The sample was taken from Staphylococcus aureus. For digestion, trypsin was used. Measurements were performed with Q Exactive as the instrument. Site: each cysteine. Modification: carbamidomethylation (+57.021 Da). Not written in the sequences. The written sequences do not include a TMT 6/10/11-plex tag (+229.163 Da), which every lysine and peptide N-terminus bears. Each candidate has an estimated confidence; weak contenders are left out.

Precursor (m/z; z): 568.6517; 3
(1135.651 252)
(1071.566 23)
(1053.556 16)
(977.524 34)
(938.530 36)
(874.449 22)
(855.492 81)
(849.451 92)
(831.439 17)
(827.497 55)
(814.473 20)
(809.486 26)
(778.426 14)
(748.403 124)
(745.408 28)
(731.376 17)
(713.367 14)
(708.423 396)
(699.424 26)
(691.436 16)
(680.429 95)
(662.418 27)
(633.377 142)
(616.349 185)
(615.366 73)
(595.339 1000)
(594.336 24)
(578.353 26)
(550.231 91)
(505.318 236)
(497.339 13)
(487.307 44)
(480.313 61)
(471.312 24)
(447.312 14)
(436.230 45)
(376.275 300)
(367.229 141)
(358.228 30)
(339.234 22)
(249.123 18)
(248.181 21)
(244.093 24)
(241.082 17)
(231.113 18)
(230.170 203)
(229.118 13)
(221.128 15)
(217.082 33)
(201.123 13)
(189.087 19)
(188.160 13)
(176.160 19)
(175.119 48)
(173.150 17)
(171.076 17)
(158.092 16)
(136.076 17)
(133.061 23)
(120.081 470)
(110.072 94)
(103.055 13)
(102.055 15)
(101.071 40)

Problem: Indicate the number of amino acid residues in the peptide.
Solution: 10 residues.

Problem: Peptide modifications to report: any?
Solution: No, none.

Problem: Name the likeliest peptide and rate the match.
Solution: HLDLFTDQEK, probability 99%

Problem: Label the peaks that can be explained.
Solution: [(101.071, "imm. Q"), (102.055, "imm. E"), (110.072, "imm. H"), (120.081, "imm. F"), (189.087, "internal-TD-CO"), (201.123, "internal-LD-CO"), (217.082, "internal-TD"), (221.128, "internal-FT-CO"), (229.118, "internal-LD"), (230.170, "cleaved tag"), (231.113, "internal-FT-H2O"), (244.093, "internal-DQ"), (249.123, "internal-FT"), (339.234, "a1+"), (367.229, "b1+"), (376.275, "y1+"), (480.313, "b2+"), (487.307, "y2-H2O+"), (505.318, "y2+"), (595.339, "b3+"), (615.366, "y3-H2O+"), (616.349, "y3-NH3+"), (633.377, "y3+"), (680.429, "a4+"), (708.423, "b4+"), (731.376, "y4-NH3+"), (748.403, "y4+"), (827.497, "a5+"), (831.439, "y5-H2O+"), (849.451, "y5+"), (855.492, "b5+"), (938.530, "b6-H2O+"), (1053.556, "b7-H2O+"), (1071.566, "b7+")]

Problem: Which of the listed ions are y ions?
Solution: y1, y2, y3, y4 and y5.

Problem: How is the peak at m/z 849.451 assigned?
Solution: The peak at m/z 849.451 is the ion y5+, which here means the last 5 residues (TDQEK), charge 1+.

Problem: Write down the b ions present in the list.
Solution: b1, b2, b3, b4, b5 and b7.